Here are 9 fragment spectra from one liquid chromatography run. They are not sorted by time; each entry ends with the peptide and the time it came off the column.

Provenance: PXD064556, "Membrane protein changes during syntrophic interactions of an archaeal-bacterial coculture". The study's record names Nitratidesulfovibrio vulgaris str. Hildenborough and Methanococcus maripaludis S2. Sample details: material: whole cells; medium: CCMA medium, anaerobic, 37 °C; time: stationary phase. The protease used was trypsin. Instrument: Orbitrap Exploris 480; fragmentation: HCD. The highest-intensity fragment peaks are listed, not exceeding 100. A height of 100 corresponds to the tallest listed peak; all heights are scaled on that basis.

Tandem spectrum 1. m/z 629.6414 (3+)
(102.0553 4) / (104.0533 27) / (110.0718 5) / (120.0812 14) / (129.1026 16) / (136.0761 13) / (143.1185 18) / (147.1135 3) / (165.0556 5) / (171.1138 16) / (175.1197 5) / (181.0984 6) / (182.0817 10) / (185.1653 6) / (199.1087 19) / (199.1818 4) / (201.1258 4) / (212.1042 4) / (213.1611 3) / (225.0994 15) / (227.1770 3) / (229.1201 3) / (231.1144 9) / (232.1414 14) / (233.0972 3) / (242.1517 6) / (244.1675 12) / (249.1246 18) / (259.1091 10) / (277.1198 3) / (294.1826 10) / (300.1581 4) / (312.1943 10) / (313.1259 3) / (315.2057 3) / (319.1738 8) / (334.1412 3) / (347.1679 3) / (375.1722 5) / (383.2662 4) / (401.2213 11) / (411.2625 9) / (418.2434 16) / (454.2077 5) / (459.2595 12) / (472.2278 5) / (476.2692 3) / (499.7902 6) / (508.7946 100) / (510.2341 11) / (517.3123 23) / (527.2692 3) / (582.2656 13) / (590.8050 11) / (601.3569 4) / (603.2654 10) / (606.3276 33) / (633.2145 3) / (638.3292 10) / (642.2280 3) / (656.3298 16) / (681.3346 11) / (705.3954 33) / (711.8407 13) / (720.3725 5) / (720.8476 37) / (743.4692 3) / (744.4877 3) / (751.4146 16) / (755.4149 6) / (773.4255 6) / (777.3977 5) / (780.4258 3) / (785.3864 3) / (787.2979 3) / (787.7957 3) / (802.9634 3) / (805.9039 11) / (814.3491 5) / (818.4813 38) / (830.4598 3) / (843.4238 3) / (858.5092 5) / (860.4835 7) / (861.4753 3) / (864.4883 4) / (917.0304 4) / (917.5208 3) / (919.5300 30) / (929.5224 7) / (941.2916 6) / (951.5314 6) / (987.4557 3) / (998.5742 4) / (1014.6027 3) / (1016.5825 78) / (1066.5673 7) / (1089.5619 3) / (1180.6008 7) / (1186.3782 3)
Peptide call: EFGIEMNDSILKYDGR
Match probability: 99%
Peak labels:
102.0553 a1
104.0533 Imm-M
120.0812 Imm-F
136.0761 Imm-Y
175.1197 y1
232.1414 y2
249.1246 a2
259.1091 b2-H2O
277.1198 b2
300.1581 GIE internal
334.1412 b3
347.1679 y3
476.2692 y8(2+)
510.2341 y4
590.8050 y10(2+)
638.3292 y5
656.3298 y11(2+)
711.8407 y12-H2O(2+)
720.8476 y12(2+)
751.4146 y6
805.9039 y14(2+)
951.5314 y8
1066.5673 y9
1180.6008 y10
Another precursor seems to contribute: AGIPTLVFGSAPK/2 at m/z 629.37, with y1 147.1135, b3 242.1517, y2 244.1675, y3 315.2057, y5 459.2595, y6 606.3276, y7 705.3954, y8 818.4813, y9 919.5300, y10 1016.5825
Retention time: 33.3 min

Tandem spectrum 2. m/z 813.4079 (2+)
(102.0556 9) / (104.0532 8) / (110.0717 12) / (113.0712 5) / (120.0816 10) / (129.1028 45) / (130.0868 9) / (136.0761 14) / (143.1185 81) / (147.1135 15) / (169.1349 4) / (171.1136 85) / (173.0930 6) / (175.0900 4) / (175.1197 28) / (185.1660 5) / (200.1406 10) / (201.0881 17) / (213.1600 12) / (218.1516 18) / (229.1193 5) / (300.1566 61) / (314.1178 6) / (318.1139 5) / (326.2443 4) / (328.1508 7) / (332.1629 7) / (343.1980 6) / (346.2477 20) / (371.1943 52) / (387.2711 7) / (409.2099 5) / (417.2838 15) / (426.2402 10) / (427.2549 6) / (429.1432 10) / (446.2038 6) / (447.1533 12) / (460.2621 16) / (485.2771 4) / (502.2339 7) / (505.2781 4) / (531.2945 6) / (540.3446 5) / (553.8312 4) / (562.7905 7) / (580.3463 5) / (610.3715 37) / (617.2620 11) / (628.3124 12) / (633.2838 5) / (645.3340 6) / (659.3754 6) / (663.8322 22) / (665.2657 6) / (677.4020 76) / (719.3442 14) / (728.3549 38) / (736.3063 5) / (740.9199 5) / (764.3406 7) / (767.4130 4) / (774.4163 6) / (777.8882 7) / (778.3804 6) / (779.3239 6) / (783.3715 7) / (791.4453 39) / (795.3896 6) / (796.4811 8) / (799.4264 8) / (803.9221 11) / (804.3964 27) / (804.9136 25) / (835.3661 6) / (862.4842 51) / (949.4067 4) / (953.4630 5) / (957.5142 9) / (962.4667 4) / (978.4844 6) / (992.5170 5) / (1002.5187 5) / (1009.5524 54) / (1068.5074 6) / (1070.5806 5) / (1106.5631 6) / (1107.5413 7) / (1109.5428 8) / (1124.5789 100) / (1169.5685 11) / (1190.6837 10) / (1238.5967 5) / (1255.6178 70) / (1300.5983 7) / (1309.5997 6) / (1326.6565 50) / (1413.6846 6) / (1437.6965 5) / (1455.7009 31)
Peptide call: AVEAMDFANPYAKAK
Match probability: 99%
Peak labels:
102.0556 Imm-E
104.0532 Imm-M
120.0816 Imm-F
129.1028 y1-H2O
130.0868 y1-NH3
136.0761 Imm-Y
143.1185 a2
147.1135 y1
171.1136 b2
173.0930 EA-CO internal
200.1406 y2-H2O
201.0881 EA internal
218.1516 y2
229.1193 VE internal
300.1566 b3
318.1139 AMD internal
332.1629 PYA internal
343.1980 a4
346.2477 y3
371.1943 b4
417.2838 y4
446.2038 ANPY internal
447.1533 EAMD internal
502.2339 b5
505.2781 y9(2+)
531.2945 PYAKA internal
562.7905 y10(2+)
580.3463 y5
617.2620 b6
628.3124 y11(2+)
663.8322 y12(2+)
677.4020 y6
719.3442 y13-H2O(2+)
728.3549 y13(2+)
774.4163 y7-NH3
777.8882 y14(2+)
791.4453 y7
804.3964 prec-H2O(2+)
835.3661 b8
862.4842 y8
949.4067 b9
992.5170 y9-NH3
1009.5524 y9
1106.5631 y10-H2O
1124.5789 y10
1238.5967 y11-NH3
1255.6178 y11
1326.6565 y12
1437.6965 y13-H2O
1455.7009 y13
Retention time: 25.2 min

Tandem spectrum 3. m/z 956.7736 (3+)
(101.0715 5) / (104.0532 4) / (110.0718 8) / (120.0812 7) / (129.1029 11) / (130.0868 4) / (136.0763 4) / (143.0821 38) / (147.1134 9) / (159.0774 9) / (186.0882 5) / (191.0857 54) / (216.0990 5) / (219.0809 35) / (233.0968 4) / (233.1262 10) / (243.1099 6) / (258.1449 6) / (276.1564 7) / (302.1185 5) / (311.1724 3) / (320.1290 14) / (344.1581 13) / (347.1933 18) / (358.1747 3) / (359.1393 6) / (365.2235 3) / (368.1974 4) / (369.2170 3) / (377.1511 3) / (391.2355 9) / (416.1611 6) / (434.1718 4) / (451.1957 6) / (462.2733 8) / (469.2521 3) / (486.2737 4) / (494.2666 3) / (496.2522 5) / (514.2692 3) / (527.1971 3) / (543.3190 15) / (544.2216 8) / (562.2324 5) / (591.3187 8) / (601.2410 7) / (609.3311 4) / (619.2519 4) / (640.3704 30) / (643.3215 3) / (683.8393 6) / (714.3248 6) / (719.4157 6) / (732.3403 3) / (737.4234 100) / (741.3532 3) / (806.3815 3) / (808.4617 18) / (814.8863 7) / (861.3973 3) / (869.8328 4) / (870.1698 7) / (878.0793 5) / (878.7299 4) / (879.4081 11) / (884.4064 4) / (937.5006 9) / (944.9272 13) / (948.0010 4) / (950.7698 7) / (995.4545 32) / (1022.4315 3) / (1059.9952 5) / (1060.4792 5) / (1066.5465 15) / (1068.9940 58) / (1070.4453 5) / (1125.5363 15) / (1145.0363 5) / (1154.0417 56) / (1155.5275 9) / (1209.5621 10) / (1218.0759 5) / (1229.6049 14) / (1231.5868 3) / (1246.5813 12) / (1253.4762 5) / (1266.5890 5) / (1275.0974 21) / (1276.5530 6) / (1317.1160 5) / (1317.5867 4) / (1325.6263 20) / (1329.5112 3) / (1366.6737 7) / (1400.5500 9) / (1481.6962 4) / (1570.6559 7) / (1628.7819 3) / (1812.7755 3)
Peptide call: SMTGGQGLFTMEFDHYEEAPPPVAEK
Match probability: 99%
Peak labels:
101.0715 Imm-Q
104.0532 Imm-M
110.0718 Imm-H
120.0812 Imm-F
129.1029 y1-H2O
130.0868 y1-NH3
136.0763 Imm-Y
147.1134 y1
159.0774 TG internal
186.0882 GQ internal
191.0857 a2
216.0990 TGG internal
219.0809 b2
233.0968 MT internal
243.1099 GGQ internal
258.1449 y2-H2O
276.1564 y2
302.1185 b3-H2O
320.1290 b3
344.1581 TGGQ internal
347.1933 y3
359.1393 b4-H2O
365.2235 PPVA internal
369.2170 y7(2+)
377.1511 b4
391.2355 PPPV internal
416.1611 b5-H2O
434.1718 b5
462.2733 PPPVA internal
469.2521 y9(2+)
494.2666 PPVAE internal
543.3190 y5
544.2216 b6-H2O
562.2324 b6
591.3187 PPPVAE internal
601.2410 b7-H2O
619.2519 b7
640.3704 y6
683.8393 y12(2+)
714.3248 b8-H2O
719.4157 y7-H2O
732.3403 b8
737.4234 y7
741.3532 y13(2+)
806.3815 y14-NH3(2+)
808.4617 y8
814.8863 y14(2+)
861.3973 b9-H2O
879.4081 b9
937.5006 y9
944.9272 y16(2+)
950.7698 prec-H2O(3+)
995.4545 y17(2+)
1059.9952 y18-H2O(2+)
1060.4792 y18-NH3(2+)
1066.5465 y10
1068.9940 y18(2+)
1125.5363 y19(2+)
1145.0363 y20-H2O(2+)
1154.0417 y20(2+)
1209.5621 y21-NH3(2+)
1218.0759 y21(2+)
1229.6049 y11
1246.5813 y22(2+)
1266.5890 y23-NH3(2+)
1275.0974 y23(2+)
1317.1160 y24-NH3(2+)
1325.6263 y24(2+)
1366.6737 y12
1481.6962 y13
1628.7819 y14
Retention time: 35.2 min

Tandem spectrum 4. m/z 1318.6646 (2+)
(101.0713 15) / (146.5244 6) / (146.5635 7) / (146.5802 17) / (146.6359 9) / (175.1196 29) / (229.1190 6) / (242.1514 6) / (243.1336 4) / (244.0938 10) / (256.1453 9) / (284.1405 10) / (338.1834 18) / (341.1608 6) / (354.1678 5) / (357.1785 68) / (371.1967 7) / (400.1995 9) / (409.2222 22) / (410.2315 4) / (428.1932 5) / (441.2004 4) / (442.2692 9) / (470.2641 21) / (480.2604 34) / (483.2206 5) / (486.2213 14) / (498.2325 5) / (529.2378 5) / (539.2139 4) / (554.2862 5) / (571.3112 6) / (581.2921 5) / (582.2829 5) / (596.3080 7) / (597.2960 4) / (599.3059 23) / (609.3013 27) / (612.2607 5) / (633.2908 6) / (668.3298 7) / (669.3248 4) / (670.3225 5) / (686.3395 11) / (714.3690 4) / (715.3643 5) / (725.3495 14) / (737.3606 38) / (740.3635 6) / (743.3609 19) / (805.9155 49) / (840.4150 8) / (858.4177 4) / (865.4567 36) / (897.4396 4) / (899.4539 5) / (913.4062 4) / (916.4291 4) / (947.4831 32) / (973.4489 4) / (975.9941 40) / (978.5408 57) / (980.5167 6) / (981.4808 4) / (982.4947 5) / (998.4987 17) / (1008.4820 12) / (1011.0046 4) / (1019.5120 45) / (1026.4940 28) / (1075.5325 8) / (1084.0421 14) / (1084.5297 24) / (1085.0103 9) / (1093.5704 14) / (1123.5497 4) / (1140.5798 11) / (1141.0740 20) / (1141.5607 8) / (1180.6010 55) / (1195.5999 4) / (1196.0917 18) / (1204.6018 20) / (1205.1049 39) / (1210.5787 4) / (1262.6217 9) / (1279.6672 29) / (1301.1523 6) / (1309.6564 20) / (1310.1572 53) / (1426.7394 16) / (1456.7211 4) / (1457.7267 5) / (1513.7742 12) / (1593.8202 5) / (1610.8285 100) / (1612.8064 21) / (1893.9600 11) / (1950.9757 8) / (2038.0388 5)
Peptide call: LDQLESGPWPSFVSDIKQEAAYR
Match probability: 99%
Peak labels:
101.0713 Imm-Q
175.1196 y1
229.1190 b2
242.1514 QL internal
243.1336 LE internal
244.0938 DQ internal
256.1453 PW-CO internal
284.1405 PW internal
338.1834 y2
341.1608 GPW internal
357.1785 b3
371.1967 QLE internal
409.2222 y3
428.1932 SGPW internal
442.2692 a4
470.2641 b4
480.2604 y4
486.2213 DQLE internal
571.3112 a5
581.2921 b5-H2O
582.2829 b5-NH3
599.3059 b5
609.3013 y5
633.2908 PSFVSD internal
668.3298 b6-H2O
686.3395 b6
714.3690 PWPSFV internal
715.3643 a7
725.3495 b7-H2O
737.3606 y6
743.3609 b7
805.9155 y14(2+)
840.4150 b8
865.4567 y7
947.4831 y16(2+)
975.9941 y17(2+)
978.5408 y8
998.4987 a9
1008.4820 b9-H2O
1011.0046 y18-NH3(2+)
1019.5120 y18(2+)
1026.4940 b9
1093.5704 y9
1123.5497 b10
1140.5798 y20(2+)
1141.0740 b21-H2O(2+)
1141.5607 b21-NH3(2+)
1180.6010 y10
1195.5999 y21-H2O(2+)
1196.0917 y21-NH3(2+)
1204.6018 y21(2+)
1205.1049 y21(2+)+i
1210.5787 b11
1279.6672 y11
1309.6564 prec-H2O(2+)
1310.1572 prec-NH3(2+)
1426.7394 y12
1456.7211 b13
1457.7267 b13+i
1513.7742 y13
1610.8285 y14
1893.9600 y16
1950.9757 y17
Retention time: 41.2 min

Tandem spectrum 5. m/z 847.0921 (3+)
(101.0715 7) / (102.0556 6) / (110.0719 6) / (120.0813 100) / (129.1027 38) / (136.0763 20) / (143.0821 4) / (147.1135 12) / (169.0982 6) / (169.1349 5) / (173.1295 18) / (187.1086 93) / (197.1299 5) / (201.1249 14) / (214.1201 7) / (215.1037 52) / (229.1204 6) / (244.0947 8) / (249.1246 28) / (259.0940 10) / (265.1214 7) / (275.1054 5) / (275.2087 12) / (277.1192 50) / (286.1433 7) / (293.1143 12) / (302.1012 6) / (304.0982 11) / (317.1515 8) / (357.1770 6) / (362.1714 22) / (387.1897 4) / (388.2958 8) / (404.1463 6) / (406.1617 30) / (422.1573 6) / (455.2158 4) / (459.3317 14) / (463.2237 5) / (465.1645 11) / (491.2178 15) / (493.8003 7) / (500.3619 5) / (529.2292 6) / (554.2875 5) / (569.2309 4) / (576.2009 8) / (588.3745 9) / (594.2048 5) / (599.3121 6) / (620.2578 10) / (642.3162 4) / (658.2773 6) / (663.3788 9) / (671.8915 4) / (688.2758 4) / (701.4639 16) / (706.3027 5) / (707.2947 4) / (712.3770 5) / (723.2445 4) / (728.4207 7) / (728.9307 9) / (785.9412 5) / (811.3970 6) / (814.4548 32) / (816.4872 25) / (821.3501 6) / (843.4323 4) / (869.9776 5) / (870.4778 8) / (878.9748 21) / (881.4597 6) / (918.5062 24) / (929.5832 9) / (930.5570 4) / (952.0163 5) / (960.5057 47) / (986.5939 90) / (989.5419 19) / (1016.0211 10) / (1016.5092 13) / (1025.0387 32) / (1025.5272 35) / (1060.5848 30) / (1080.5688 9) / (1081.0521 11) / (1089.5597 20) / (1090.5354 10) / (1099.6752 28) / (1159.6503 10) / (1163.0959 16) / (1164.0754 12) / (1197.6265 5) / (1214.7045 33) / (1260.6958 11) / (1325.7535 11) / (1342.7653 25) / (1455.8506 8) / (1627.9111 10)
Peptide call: DVFEEYEGDIQDIGIDLEALKK
Match probability: 99%
Peak labels:
101.0715 Imm-Q
102.0556 Imm-E
120.0813 Imm-F
129.1027 y1-H2O
136.0763 Imm-Y
147.1135 y1
187.1086 a2
201.1249 DI-CO internal
215.1037 b2
229.1204 DI internal
244.0947 QD internal
249.1246 FE-CO internal
259.0940 EE internal
265.1214 EY-CO internal
275.1054 EY-H2O internal
275.2087 y2
277.1192 FE internal
286.1433 GDI internal
293.1143 EY internal
302.1012 EGD internal
357.1770 DIQ internal
362.1714 b3
388.2958 y3
404.1463 EEY-H2O internal
406.1617 FEE internal
422.1573 EEY internal
459.3317 y4
463.2237 a4
465.1645 YEGD internal
491.2178 b4
493.8003 y9(2+)
569.2309 FEEY internal
588.3745 y5
620.2578 b5
663.3788 y12-NH3(2+)
671.8915 y12(2+)
701.4639 y6
728.4207 y13(2+)
785.9412 y14(2+)
814.4548 y15(2+)
816.4872 y7
869.9776 y16-H2O(2+)
870.4778 y16-H2O(2+)+i
878.9748 y16(2+)
929.5832 y8
960.5057 y17(2+)
986.5939 y9
1016.0211 y18-H2O(2+)
1016.5092 y18-NH3(2+)
1025.0387 y18(2+)
1089.5597 y19(2+)
1099.6752 y10
1163.0959 y20(2+)
1214.7045 y11
1325.7535 y12-NH3
1342.7653 y12
1455.8506 y13
1627.9111 y15
Retention time: 51.3 min

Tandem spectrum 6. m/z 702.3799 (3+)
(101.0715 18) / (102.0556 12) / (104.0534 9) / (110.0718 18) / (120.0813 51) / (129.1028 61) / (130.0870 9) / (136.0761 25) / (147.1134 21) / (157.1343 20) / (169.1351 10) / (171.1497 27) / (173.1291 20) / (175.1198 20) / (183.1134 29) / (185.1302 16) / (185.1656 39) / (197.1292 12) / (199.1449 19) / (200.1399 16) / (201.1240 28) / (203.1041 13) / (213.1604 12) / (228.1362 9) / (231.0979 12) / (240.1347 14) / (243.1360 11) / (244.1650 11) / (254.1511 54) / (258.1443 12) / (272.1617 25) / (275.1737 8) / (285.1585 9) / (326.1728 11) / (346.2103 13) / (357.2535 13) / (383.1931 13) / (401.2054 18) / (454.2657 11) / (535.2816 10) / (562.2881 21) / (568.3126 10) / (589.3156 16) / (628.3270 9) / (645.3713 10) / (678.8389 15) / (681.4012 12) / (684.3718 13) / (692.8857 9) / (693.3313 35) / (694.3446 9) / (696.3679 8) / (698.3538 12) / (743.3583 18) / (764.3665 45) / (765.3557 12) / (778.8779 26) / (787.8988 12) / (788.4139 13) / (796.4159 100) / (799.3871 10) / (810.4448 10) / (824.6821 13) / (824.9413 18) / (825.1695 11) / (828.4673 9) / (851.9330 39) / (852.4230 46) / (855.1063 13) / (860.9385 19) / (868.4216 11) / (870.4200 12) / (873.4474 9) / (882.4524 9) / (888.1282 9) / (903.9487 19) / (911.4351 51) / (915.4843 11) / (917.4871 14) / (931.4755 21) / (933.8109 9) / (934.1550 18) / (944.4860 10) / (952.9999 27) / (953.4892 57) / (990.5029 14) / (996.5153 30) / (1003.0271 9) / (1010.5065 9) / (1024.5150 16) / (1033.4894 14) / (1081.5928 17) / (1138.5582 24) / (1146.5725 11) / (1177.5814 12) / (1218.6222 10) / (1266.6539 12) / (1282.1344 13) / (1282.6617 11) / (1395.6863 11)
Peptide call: LSAIEPVEKNIFAMSEAQK
Match probability: 90%
Peak labels:
101.0715 Imm-Q
102.0556 Imm-E
104.0534 Imm-M
120.0813 Imm-F
129.1028 y1-H2O
130.0870 y1-NH3
147.1134 y1
157.1343 AI-CO internal
169.1351 PV-CO internal
173.1291 a2
183.1134 b2-H2O
185.1302 AI internal
197.1292 PV internal
200.1399 NI-CO internal
201.1240 b2
228.1362 NI internal
243.1360 IE internal
244.1650 a3
254.1511 b3-H2O
258.1443 y2-NH3
272.1617 b3
275.1737 y2
326.1728 EPV internal
346.2103 y3
401.2054 SAIE internal
454.2657 PVEK internal
562.2881 y5
568.3126 PVEKN internal
681.4012 PVEKNI internal
693.3313 y6
696.3679 prec-H2O(3+)
698.3538 y12(2+)
764.3665 y7
787.8988 y14-NH3(2+)
796.4159 y14(2+)
851.9330 y15-H2O(2+)
852.4230 y15-NH3(2+)
860.9385 y15(2+)
911.4351 y8
917.4871 y16(2+)
944.4860 y17-NH3(2+)
952.9999 y17(2+)
996.5153 y18(2+)
1024.5150 y9
1081.5928 b10
1138.5582 y10
1266.6539 y11
1395.6863 y12
Retention time: 32.5 min

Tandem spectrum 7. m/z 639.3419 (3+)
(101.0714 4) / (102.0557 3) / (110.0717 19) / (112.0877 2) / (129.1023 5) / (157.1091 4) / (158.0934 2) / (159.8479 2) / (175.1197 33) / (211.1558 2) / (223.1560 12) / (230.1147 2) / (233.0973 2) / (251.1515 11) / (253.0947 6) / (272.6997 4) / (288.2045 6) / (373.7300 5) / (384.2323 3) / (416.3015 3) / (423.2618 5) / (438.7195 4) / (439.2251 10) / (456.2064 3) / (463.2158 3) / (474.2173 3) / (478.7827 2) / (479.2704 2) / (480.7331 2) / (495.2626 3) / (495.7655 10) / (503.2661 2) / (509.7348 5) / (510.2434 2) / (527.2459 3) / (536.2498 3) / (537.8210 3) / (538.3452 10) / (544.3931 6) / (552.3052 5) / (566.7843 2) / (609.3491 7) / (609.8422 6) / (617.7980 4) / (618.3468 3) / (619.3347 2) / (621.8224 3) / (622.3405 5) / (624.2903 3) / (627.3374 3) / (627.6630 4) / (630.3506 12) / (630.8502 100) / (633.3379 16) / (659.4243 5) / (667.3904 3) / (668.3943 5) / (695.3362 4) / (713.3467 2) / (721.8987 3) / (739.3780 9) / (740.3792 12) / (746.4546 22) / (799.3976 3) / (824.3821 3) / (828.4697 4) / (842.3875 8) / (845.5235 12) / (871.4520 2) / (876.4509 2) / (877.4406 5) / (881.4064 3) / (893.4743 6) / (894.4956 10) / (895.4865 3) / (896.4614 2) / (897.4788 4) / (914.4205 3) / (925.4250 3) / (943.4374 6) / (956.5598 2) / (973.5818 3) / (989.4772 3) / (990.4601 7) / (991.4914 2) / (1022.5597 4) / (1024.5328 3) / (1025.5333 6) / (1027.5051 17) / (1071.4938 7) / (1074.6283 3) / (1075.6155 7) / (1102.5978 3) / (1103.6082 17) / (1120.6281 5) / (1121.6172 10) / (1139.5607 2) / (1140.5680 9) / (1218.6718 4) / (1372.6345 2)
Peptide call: EMGRPAAETQVSDKIKR
Match probability: 99%
Peak labels:
101.0714 Imm-Q
102.0557 a1
112.0877 Imm-R-NH3
157.1091 y1-H2O
158.0934 y1-NH3
175.1197 y1
233.0973 a2
272.6997 y4(2+)
373.7300 y6(2+)
416.3015 y3
423.2618 y7(2+)
456.2064 b4-H2O
463.2158 b9-H2O(2+)
474.2173 b4
478.7827 y8-NH3(2+)
527.2459 b10-H2O(2+)
536.2498 b10(2+)
537.8210 y9(2+)
544.3931 y4
624.2903 b6-H2O
633.3379 prec-H2O(3+)
659.4243 y5
695.3362 b7-H2O
713.3467 b7
721.8987 y13(2+)
746.4546 y6
824.3821 b8-H2O
828.4697 y15(2+)
842.3875 b8
845.5235 y7
871.4520 b16(2+)
925.4250 b9-H2O
943.4374 b9
956.5598 y8-NH3
973.5818 y8
1071.4938 b10
1074.6283 y9
1372.6345 b13
Another precursor seems to contribute: RVQPEEHLLR/2 at m/z 638.86, with y2 288.2045, y4 538.3452, y5 667.3904, b6 739.3780, b9 1102.5978
Retention time: 11.4 min

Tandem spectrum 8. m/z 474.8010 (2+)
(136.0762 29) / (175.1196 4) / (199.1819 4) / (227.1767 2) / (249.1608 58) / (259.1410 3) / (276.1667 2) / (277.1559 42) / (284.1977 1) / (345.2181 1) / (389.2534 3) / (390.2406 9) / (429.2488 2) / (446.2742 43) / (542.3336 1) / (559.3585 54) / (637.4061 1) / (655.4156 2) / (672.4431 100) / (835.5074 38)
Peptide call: IYLLGLTR
Match probability: 99%
Peak labels:
136.0762 Imm-Y
175.1196 y1
199.1819 LL-CO internal
227.1767 LL internal
249.1608 a2
276.1667 y2
277.1559 b2
284.1977 LLG internal
389.2534 y3
390.2406 b3
429.2488 y4-NH3
446.2742 y4
542.3336 b5-H2O
559.3585 y5
655.4156 b6-H2O
672.4431 y6
835.5074 y7
Retention time: 33.5 min

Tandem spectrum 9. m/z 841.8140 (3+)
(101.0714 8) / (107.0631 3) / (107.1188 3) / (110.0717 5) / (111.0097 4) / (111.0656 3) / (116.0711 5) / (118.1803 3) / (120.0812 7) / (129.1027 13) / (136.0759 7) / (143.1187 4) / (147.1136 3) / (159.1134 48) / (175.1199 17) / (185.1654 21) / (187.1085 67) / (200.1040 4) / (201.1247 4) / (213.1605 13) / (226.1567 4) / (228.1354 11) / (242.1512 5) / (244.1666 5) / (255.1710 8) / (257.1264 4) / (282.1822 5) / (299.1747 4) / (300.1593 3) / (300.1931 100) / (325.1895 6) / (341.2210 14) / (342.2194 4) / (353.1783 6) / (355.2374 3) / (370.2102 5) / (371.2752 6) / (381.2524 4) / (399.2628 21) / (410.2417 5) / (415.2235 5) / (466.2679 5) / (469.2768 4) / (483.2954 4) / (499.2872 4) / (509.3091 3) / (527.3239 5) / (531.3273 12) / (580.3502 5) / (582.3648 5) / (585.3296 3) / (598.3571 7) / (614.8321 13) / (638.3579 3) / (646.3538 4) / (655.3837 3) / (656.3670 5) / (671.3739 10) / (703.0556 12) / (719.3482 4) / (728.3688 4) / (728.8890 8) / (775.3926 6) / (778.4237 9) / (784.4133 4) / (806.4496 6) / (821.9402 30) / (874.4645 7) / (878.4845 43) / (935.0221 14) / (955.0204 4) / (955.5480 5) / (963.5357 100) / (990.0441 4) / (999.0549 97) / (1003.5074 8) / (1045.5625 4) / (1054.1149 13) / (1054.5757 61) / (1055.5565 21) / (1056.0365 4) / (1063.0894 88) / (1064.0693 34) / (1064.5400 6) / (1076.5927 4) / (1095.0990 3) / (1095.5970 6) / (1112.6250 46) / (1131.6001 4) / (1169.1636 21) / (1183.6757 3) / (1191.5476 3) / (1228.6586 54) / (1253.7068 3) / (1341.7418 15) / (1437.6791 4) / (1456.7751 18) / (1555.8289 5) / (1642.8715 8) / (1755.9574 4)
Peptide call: SVLVQAGILSVDLPKEVEDEVKR
Match probability: 99%
Peak labels:
101.0714 Imm-Q
159.1134 a2
175.1199 y1
185.1654 VL-CO internal
187.1085 b2
200.1040 QA internal
201.1247 LS internal
213.1605 VL internal
226.1567 PK internal
228.1354 VQ internal
242.1512 AGI internal
257.1264 QAG internal
282.1822 b3-H2O
299.1747 VQA internal
300.1931 b3
341.2210 LVQ internal
355.2374 AGIL internal
370.2102 QAGI internal
381.2524 b4-H2O
399.2628 b4
415.2235 LSVD internal
509.3091 b5-H2O
527.3239 b5
531.3273 y4
580.3502 b6-H2O
598.3571 b6
614.8321 y10(2+)
638.3579 b7-NH3
646.3538 y5
655.3837 b7
671.3739 y11(2+)
728.8890 y12(2+)
775.3926 y6
778.4237 y13(2+)
821.9402 y14(2+)
874.4645 y7
878.4845 y15(2+)
935.0221 y16(2+)
955.0204 y17-NH3(2+)
963.5357 y17(2+)
990.0441 y18-H2O(2+)
999.0549 y18(2+)
1003.5074 y8
1054.5757 y19-NH3(2+)
1063.0894 y19(2+)
1112.6250 y20(2+)
1131.6001 y9
1169.1636 y21(2+)
1228.6586 y10
1341.7418 y11
1456.7751 y12
1555.8289 y13
1642.8715 y14
1755.9574 y15
Retention time: 38.1 min